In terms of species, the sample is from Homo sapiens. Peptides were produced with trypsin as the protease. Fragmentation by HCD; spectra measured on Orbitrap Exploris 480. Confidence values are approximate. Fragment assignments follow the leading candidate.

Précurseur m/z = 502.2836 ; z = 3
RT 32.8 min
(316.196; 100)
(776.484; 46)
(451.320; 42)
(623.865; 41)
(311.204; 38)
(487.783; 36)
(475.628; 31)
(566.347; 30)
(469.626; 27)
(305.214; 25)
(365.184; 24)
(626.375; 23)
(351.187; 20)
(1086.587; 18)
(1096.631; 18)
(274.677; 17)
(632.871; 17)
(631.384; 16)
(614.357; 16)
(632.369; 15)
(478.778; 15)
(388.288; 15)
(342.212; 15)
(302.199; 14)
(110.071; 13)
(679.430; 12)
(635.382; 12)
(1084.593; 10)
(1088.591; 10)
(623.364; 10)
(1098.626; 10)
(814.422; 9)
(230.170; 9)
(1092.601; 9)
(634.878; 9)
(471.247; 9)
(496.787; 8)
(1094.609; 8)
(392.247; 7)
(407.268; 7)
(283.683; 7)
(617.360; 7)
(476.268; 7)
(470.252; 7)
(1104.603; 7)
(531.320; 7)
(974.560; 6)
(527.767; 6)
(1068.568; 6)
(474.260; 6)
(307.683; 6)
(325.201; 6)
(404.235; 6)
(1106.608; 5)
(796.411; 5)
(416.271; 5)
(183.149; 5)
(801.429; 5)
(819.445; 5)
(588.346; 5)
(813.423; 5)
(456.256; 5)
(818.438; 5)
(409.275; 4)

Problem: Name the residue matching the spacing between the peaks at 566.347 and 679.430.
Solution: For a gap of 113.083, the match is leucine or isoleucine (L/I), with residue mass 113.084.

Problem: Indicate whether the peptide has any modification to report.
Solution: Yes, it is modified: a TMTpro tag on the N-terminus, phosphorylation on T3 and a TMTpro tag on K7.

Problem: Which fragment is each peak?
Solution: 451.320: y1+ | 566.347: y2+ | 679.430: y3+ | 776.484: y4+ | 392.247: b1+ | 274.677: b2++ | 365.184: b3++ | 470.252: b5++ | 527.767: b6++ | 531.320: b2-NH3+ | 631.384: b3-H3PO4+ | 316.196: b3-H3PO4++ | 478.778: b6-H3PO4++ | 469.626: p-H3PO4+++ | 305.214: tag ion

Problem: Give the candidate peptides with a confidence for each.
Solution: [+304.2071]-SRT[+79.9663]PLDK[+304.2071], 99%

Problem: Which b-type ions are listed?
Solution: b1, b2, b3, b5 and b6.

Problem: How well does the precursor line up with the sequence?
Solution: The computed m/z is 502.2842; the error is therefore -1.2 ppm.